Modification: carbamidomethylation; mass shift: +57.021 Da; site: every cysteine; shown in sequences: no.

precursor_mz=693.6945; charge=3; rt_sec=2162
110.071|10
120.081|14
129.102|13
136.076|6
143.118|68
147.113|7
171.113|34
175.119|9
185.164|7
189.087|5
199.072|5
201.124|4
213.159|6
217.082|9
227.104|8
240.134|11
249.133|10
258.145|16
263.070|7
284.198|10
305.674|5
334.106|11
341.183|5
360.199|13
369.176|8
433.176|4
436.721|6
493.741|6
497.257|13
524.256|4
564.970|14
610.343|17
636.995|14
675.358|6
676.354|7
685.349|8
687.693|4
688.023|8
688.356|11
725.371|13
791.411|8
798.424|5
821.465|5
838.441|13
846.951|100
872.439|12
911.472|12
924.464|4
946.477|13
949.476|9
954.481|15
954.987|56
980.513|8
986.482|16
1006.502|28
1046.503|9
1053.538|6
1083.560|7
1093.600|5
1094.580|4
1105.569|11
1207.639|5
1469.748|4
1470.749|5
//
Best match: GLSEPGRPSVLNFDLHGQR
Confidence in the match: almost certain, 99%
PTMs: none | Chemical formula: C90H143N29O28 | Share of listed intensity explained: 74% | Order not shown by the fragments: G1-L2, G6-V10, G17-Q18
Fragment matches: 846.951 y15²⁺; 143.118 a2; 954.987 y17²⁺; 171.113 b2; 610.343 y5; 258.145 b3; 986.482 y8; 636.995 y17³⁺; 120.081 immonium F; 497.257 y4; 946.477 y17-NH3²⁺; 838.441 y15-NH3²⁺; 360.199 y3; 725.371 y6; 911.472 y16²⁺; 872.439 y7; 688.356 precursor-NH3³⁺ iso1; 240.134 b3-H2O; 110.071 immonium H; 249.133 y4²⁺; 217.082 internal SE; 175.119 y1; 688.023 precursor-NH3³⁺; 369.176 b4-H2O; 227.104 internal EP; 980.513 b10; 185.164 internal VL-CO; 436.721 y7²⁺; 493.741 y8²⁺; 213.159 internal VL; 305.674 y5²⁺; 1207.639 b12; 199.072 internal SE-H2O; 1470.749 b14 iso1; 798.424 y14²⁺; 1093.600 b11; 189.087 internal SE-CO; 1469.748 b14; 687.693 precursor-H2O³⁺; 201.124 internal LS

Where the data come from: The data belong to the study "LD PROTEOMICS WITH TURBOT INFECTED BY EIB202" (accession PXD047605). Sample origin: Scophthalmus maximus. The sample: material: liver lipid droplets; time: 48 hours post-injection; treatment: PBS injection (control). Proteins were cut into peptides with trypsin. Spectra were recorded on Q Exactive HF using HCD fragmentation.